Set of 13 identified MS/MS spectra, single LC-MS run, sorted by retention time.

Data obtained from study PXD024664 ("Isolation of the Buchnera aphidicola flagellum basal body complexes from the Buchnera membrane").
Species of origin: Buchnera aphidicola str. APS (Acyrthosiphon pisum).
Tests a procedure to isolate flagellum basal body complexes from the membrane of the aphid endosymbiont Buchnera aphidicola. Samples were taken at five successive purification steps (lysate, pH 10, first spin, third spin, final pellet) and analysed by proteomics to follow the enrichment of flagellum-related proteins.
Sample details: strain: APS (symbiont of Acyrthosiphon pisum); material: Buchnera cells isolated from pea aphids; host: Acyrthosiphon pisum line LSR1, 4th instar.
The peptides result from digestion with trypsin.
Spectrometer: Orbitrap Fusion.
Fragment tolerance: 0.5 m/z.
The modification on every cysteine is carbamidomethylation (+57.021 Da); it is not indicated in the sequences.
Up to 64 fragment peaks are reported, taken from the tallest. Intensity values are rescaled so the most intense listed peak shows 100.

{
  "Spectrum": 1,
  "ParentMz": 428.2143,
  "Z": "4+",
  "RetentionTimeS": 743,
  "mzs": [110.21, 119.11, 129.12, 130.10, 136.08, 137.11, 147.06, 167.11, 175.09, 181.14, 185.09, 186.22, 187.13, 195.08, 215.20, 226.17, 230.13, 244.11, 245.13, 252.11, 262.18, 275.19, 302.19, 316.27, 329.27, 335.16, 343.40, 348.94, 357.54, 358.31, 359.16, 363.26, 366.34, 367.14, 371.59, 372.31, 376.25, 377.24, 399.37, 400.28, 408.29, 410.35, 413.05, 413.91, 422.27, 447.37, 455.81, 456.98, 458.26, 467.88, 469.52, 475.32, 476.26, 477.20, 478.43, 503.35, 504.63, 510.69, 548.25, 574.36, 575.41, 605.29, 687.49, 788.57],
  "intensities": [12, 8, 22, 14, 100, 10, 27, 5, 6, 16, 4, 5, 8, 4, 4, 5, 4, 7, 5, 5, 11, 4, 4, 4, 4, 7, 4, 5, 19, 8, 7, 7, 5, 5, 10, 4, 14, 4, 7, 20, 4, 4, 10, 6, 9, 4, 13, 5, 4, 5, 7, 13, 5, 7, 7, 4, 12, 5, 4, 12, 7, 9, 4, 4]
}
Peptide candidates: {"YQGGHNAGHTLVVNDK": "confident"}
Modified residues: none; Intensity explained: 40%
Assignments:
- 147.06: y1+
- 262.18: y2+
- 376.25: y3+
- 475.32: y4+
- 574.36: y5+
- 687.49: y6+
- 788.57: y7+
- 129.12: y1-H2O+
- 458.26: y4-NH3+
- 275.19: b2-NH3+
- 110.21: immonium H
- 136.08: immonium Y
- 377.24: y3+ isotope
- 476.26: y4+ isotope

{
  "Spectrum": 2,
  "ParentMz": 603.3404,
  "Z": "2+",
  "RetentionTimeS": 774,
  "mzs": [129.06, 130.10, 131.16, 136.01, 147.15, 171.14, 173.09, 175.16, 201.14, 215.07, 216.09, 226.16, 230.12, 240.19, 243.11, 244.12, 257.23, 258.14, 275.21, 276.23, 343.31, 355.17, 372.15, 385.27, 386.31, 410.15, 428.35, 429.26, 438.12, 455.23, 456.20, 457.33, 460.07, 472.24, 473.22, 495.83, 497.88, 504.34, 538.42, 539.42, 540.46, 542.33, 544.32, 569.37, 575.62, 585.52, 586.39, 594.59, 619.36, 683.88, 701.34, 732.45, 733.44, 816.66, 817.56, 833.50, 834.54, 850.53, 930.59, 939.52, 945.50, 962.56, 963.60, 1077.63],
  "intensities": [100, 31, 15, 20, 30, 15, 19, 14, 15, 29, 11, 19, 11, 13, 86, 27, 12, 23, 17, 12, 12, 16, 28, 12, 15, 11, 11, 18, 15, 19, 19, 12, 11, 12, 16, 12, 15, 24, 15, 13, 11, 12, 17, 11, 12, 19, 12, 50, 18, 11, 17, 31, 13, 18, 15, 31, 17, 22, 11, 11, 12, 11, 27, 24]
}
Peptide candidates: {"KNISTTATLEK": "confident"}
Modified residues: none; Intensity explained: 37%
Assignments:
- 147.15: y1+
- 276.23: y2+
- 850.53: y8+
- 963.60: y9+
- 1077.63: y10+
- 243.11: b2+
- 544.32: b5+
- 930.59: b9+
- 129.06: y1-H2O+
- 258.14: y2-H2O+
- 833.50: y8-NH3+
- 226.16: b2-NH3+
- 594.59: precursor-H2O++
- 834.54: y8-NH3+ isotope

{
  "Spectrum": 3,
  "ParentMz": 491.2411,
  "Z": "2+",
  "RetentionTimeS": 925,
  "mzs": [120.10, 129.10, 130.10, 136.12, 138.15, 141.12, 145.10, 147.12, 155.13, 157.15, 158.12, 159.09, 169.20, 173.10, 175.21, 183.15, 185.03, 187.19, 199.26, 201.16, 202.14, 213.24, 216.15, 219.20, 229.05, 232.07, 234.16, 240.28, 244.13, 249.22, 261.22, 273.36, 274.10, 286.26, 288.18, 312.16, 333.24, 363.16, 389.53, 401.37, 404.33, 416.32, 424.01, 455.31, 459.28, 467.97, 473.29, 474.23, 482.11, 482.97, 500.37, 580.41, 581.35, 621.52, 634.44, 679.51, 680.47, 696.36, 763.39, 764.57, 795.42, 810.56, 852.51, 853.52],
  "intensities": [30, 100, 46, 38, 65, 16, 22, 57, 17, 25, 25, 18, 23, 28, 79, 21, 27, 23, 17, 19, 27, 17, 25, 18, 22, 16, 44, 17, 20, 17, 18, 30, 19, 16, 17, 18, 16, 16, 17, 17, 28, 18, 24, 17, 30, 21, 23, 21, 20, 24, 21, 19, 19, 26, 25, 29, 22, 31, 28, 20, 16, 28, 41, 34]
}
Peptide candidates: {"AM[Oxidation]EMVAVSK": "confident"}
Modified residues: oxidation on M2; Intensity explained: 21%
Assignments:
- 147.12: y1+
- 234.16: y2+
- 333.24: y3+
- 404.33: y4+
- 634.44: y6+
- 763.39: y7+
- 219.20: b2+
- 129.10: y1-H2O+
- 216.15: y2-H2O+
- 201.16: b2-H2O+

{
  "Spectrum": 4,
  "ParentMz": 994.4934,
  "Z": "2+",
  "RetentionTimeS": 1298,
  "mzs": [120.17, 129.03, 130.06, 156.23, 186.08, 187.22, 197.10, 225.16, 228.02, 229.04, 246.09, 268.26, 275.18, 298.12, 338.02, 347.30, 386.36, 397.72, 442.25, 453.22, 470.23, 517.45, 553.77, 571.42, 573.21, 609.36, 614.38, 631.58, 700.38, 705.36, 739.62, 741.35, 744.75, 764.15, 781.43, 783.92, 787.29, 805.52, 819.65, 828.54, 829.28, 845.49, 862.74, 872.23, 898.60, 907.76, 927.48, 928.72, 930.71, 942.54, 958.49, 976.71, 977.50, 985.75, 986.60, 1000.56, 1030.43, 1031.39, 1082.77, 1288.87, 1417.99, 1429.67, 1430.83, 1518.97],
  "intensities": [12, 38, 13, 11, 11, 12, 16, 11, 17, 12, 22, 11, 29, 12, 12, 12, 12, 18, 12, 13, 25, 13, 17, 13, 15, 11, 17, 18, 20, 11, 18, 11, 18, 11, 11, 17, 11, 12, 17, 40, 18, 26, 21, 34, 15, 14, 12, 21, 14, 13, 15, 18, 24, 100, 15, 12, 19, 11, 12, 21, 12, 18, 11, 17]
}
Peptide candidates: {"NMSHTESNELTLNLEKK": "confident"}
Modified residues: none; Intensity explained: 48%
Assignments:
- 275.18: y2+
- 517.45: y4+
- 631.58: y5+
- 845.49: y7+
- 958.49: y8+
- 1288.87: y11+
- 1417.99: y12+
- 1518.97: y13+
- 828.54: y14++
- 872.23: y15++
- 246.09: b2+
- 470.23: b4+
- 571.42: b5+
- 700.38: b6+
- 787.29: b7+
- 1030.43: b9+
- 129.03: y1-H2O+
- 386.36: y3-H2O+
- 228.02: b2-H2O+
- 453.22: b4-NH3+
- 442.25: a4+
- 985.75: precursor-H2O++
- 1031.39: b9+ isotope

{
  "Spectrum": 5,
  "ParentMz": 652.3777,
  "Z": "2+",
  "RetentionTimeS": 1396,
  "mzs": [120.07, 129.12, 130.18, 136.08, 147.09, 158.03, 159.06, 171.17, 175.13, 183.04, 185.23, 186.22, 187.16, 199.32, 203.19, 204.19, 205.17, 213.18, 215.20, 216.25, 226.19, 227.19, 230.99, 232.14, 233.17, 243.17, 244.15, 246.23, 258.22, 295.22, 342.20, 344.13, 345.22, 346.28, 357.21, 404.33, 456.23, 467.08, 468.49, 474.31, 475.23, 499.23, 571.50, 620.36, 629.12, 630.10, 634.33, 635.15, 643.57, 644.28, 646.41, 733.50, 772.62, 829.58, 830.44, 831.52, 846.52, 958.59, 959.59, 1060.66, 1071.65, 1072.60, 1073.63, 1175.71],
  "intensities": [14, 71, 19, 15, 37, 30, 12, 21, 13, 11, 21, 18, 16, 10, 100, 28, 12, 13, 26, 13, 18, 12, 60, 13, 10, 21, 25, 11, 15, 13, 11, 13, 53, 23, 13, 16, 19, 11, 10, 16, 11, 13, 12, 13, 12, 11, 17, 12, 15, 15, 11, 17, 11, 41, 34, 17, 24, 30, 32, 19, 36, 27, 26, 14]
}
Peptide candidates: {"KDTIIISESGIK": "fairly confident"}
Modified residues: none; Intensity explained: 29%
Assignments:
- 147.09: y1+
- 404.33: y4+
- 620.36: y6+
- 733.50: y7+
- 846.52: y8+
- 959.59: y9+
- 1060.66: y10+
- 1175.71: y11+
- 244.15: b2+
- 345.22: b3+
- 571.50: b5+
- 129.12: y1-H2O+
- 243.17: y2-NH3+
- 226.19: b2-H2O+
- 643.57: precursor-H2O++

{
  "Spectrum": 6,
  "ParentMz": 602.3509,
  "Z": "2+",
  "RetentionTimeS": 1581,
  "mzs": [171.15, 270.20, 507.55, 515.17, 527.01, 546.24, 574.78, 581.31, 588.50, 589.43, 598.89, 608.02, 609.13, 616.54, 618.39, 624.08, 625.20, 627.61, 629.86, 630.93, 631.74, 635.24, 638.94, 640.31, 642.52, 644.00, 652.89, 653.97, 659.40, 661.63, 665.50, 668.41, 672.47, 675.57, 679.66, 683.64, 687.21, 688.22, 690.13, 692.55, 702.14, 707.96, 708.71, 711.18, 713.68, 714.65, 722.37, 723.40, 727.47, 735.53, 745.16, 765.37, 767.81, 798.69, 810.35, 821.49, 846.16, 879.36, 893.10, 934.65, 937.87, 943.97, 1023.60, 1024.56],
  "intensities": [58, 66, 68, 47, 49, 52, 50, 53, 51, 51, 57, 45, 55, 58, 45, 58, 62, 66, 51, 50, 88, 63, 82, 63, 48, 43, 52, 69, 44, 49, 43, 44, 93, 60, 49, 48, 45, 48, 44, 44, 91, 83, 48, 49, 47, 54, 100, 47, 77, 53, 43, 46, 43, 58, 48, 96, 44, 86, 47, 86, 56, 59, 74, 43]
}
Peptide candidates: {"IGVLVSSSSLNK": "fairly confident"}
Modified residues: none; Intensity explained: 14%
Assignments:
- 635.24: y6+
- 722.37: y7+
- 821.49: y8+
- 934.65: y9+
- 171.15: b2+
- 270.20: b3+
- 723.40: y7+ isotope

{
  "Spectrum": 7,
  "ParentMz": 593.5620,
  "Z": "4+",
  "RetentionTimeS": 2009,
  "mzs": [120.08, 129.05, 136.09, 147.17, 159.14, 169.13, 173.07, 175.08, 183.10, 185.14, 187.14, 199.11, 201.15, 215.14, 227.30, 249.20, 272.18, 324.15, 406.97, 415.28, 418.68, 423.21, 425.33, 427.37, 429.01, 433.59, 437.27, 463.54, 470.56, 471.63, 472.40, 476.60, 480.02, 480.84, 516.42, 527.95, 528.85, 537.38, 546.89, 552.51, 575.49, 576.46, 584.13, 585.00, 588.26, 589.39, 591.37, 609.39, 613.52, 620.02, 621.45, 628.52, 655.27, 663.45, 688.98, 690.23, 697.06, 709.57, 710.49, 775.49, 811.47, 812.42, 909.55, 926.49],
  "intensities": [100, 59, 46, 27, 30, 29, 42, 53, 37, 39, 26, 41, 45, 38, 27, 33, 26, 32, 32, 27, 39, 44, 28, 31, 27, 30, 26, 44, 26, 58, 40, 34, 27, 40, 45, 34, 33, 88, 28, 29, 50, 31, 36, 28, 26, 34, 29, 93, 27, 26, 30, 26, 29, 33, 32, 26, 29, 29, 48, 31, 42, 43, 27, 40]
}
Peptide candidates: {"HGKPENPLSIIGTTDTTGTYIR": "confident"}
Modified residues: none; Intensity explained: 27%
Assignments:
- 175.08: y1+
- 609.39: y5+
- 710.49: y6+
- 811.47: y7+
- 926.49: y8+
- 663.45: b6+
- 437.27: b8++
- 480.84: b9++
- 537.38: b10++
- 415.28: b12+++
- 591.37: y5-H2O+
- 909.55: y8-NH3+
- 613.52: b12-H2O++
- 589.39: precursor-H2O++++
- 136.09: immonium Y

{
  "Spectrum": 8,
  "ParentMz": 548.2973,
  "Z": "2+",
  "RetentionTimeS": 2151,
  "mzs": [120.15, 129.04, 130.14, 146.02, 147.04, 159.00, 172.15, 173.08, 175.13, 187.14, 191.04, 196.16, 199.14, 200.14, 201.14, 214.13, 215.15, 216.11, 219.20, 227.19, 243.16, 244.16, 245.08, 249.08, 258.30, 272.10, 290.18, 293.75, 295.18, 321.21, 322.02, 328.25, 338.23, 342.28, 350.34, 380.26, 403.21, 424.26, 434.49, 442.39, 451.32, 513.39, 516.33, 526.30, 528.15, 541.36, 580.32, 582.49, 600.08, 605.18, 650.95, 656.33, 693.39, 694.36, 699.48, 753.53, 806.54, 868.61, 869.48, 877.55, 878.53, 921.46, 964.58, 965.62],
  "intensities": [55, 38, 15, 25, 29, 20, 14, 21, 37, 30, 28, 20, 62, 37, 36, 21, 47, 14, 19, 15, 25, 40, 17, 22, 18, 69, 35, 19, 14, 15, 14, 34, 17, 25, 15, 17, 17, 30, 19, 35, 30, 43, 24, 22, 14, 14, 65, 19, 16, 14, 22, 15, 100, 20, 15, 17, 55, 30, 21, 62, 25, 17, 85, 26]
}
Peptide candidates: {"MSALIEIYR": "confident"}
Modified residues: none; Intensity explained: 40%
Assignments:
- 175.13: y1+
- 338.23: y2+
- 451.32: y3+
- 580.32: y4+
- 693.39: y5+
- 806.54: y6+
- 877.55: y7+
- 964.58: y8+
- 219.20: b2+
- 290.18: b3+
- 403.21: b4+
- 516.33: b5+
- 921.46: b8+
- 321.21: y2-NH3+
- 272.10: b3-H2O+
- 191.04: a2+
- 694.36: y5+ isotope
- 878.53: y7+ isotope
- 965.62: y8+ isotope

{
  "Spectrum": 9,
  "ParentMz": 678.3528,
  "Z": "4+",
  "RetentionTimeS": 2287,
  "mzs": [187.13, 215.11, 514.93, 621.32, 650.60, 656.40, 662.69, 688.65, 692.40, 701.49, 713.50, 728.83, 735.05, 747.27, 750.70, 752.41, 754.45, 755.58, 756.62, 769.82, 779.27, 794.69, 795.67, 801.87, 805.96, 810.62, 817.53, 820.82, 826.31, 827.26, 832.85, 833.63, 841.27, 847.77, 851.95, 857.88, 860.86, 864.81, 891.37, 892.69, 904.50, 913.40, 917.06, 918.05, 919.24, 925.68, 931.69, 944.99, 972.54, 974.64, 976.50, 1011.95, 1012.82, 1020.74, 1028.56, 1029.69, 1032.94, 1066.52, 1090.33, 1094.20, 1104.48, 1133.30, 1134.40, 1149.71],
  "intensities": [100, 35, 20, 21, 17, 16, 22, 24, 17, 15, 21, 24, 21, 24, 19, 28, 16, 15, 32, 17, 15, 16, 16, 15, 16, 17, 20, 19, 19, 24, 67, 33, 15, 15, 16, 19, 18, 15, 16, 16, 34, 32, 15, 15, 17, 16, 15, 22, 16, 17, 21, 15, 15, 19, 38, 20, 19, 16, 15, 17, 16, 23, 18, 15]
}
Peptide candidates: {"TILETLSEHADTQKDPNELTSIVR": "fairly confident"}
Modified residues: none; Intensity explained: 27%
Assignments:
- 688.65: y6+
- 817.53: y7+
- 931.69: y8+
- 1028.56: y9+
- 514.93: y9++
- 1020.74: y18++
- 215.11: b2+
- 656.40: b12++
- 187.13: a2+
- 832.85: y22+++ or b15-H2O++
- 1029.69: y9+ isotope

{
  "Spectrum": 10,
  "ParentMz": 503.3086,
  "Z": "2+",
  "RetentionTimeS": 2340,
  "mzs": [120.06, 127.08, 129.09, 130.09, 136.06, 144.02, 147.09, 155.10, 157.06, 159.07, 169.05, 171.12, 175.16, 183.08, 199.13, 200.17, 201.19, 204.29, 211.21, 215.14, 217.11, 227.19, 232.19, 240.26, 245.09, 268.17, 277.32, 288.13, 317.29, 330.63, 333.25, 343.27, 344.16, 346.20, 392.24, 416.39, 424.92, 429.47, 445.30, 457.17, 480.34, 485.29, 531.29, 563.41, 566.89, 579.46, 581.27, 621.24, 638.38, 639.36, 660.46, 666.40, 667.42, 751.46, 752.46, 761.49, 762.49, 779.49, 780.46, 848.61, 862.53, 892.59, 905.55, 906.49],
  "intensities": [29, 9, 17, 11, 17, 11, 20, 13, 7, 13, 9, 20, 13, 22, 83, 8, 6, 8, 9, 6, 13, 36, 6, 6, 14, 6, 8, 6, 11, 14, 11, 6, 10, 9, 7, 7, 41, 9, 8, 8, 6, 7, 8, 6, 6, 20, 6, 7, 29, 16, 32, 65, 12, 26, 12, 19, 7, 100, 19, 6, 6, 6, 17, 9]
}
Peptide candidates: {"LIISGISFR": "confident"}
Modified residues: none; Intensity explained: 41%
Assignments:
- 175.16: y1+
- 666.40: y6+
- 779.49: y7+
- 892.59: y8+
- 227.19: b2+
- 157.06: y1-H2O+
- 392.24: y3-NH3+
- 761.49: y7-H2O+
- 199.13: a2+
- 579.46: y5+ or b6-H2O+
- 120.06: immonium F
- 667.42: y6+ isotope
- 780.46: y7+ isotope

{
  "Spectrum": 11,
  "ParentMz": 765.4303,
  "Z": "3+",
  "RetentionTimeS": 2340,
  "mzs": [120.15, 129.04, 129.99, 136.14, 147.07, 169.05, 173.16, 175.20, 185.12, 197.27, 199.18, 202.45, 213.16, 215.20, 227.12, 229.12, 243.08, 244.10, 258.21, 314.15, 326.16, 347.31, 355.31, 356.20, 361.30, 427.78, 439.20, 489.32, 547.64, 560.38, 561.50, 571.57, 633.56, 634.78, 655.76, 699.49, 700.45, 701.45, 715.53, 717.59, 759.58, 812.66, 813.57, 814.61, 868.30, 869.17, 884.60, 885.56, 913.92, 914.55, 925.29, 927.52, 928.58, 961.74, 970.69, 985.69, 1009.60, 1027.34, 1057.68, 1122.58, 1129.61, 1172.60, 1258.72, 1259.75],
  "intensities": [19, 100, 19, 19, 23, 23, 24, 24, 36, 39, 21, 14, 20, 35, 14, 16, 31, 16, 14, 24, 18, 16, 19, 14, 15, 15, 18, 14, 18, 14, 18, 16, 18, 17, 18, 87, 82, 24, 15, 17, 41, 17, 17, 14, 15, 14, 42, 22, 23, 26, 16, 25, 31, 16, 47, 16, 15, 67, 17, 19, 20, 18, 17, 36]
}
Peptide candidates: {"KILIGSSCSLLHTPIDLVAEK": "confident"}
Modified residues: only the fixed ones; Intensity explained: 39%
Assignments:
- 147.07: y1+
- 347.31: y3+
- 884.60: y8+
- 985.69: y9+
- 1122.58: y10+
- 913.92: y17++
- 970.69: y18++
- 1027.34: y19++
- 355.31: b3+
- 699.49: b7+
- 1172.60: b11+
- 655.76: b12++
- 925.29: b17++
- 129.04: y1-H2O+
- 258.21: y2-H2O+
- 961.74: y18-H2O++
- 928.58: b9-H2O+
- 759.58: precursor-H2O+++

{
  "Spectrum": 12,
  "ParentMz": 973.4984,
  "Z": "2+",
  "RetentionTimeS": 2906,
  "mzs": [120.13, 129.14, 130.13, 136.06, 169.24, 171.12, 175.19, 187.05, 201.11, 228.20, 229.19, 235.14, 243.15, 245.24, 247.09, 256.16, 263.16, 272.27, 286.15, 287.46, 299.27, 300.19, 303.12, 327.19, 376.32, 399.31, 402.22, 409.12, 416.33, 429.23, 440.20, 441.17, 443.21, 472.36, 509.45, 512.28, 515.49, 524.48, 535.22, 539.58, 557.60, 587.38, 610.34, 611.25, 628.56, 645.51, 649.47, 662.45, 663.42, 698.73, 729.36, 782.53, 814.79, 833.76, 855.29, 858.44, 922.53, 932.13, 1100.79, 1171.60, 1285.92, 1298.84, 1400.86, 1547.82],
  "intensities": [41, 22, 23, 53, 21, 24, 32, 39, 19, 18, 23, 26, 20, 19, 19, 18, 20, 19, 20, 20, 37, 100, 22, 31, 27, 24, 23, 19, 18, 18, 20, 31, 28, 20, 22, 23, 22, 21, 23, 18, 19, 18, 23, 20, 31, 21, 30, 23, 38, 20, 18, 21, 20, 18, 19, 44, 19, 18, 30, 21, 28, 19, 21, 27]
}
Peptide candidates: {"GEIVFDNAELDDLVIQR": "confident"}
Modified residues: none; Intensity explained: 36%
Assignments:
- 175.19: y1+
- 303.12: y2+
- 416.33: y3+
- 515.49: y4+
- 628.56: y5+
- 858.44: y7+
- 1100.79: y9+
- 1171.60: y10+
- 1285.92: y11+
- 1400.86: y12+
- 1547.82: y13+
- 187.05: b2+
- 300.19: b3+
- 399.31: b4+
- 286.15: y2-NH3+
- 610.34: y5-H2O+
- 169.24: b2-H2O+
- 272.27: a3+
- 120.13: immonium F

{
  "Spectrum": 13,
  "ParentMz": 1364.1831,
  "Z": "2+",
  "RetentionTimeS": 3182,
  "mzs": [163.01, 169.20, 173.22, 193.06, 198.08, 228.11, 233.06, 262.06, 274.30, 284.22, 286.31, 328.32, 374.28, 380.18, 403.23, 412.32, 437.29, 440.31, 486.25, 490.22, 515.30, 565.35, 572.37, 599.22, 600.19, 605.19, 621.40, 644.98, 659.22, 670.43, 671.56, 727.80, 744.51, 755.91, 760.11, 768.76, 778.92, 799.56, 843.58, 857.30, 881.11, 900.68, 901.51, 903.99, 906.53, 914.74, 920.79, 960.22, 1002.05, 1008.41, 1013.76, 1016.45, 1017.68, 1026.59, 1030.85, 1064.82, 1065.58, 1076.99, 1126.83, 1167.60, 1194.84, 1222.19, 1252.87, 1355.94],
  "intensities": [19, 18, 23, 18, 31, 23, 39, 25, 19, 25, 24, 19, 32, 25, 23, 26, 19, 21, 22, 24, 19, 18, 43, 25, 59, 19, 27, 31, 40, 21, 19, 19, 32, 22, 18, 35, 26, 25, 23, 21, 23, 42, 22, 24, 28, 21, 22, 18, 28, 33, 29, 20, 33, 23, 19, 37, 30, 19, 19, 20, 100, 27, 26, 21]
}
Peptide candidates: {"[Gln->pyro-Glu]-QLDPYIVGDEHYETALGVQSILQR": "fairly confident"}
Modified residues: cyclisation to pyroglutamate on the N-terminus; Intensity explained: 29%
Assignments:
- 744.51: y6+
- 843.58: y7+
- 900.68: y8+
- 1013.76: y9+
- 1008.41: y18++
- 1064.82: y19++
- 1194.84: y21++
- 437.29: b4+
- 600.19: b5+
- 914.74: b16++
- 286.31: y2-NH3+
- 572.37: a5+
- 901.51: y8+ isotope